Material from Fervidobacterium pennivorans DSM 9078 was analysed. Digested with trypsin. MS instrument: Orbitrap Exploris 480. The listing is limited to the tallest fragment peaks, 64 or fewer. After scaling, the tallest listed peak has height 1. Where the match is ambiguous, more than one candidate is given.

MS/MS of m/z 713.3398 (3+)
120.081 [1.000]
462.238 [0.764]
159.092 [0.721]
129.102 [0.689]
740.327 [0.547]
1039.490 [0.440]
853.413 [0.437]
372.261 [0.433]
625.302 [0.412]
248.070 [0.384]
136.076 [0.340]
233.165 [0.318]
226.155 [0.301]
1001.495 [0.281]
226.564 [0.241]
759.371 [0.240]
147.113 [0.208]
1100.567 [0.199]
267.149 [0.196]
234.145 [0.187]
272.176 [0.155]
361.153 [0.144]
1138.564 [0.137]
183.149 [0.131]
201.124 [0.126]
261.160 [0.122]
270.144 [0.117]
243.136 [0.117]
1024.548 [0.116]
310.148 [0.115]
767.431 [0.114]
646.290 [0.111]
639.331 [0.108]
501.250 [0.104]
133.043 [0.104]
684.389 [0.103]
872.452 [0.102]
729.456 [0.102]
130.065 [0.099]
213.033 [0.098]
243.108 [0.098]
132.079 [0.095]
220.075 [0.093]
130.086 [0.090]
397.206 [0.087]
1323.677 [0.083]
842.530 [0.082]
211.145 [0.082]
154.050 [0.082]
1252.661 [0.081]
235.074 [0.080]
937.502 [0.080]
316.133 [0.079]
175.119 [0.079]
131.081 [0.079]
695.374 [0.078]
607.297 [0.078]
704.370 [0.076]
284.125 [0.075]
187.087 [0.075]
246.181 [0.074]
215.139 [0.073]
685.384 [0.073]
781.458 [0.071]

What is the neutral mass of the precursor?
From (m/z − 1.00728) × 3 we get 2136.998 Da.

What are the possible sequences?
SC(+57.02)LFFC(+57.02)ADLNEYFVPKK
Estimated probability: 0.99

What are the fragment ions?
Imm-F 120.081
y1-H2O 129.102
y1-NH3 130.086
Imm-C(cam) 133.043
Imm-Y 136.076
y1 147.113
a2 220.075
b2 248.070
b3 361.153
y3 372.261
y6 781.458
y8 1024.548
y10 1252.661
y11 1323.677
Probable co-eluting peptide: SM(+15.99)KPGEILEVWIDYPMSK [z=3] - y2 234.145, b2 235.074, y4 462.238, y5 625.302, b6 646.290, y6 740.327, b7 759.371, y7 853.413, b8 872.452, b9 1001.495, y8 1039.490, b10 1100.567, y9 1138.564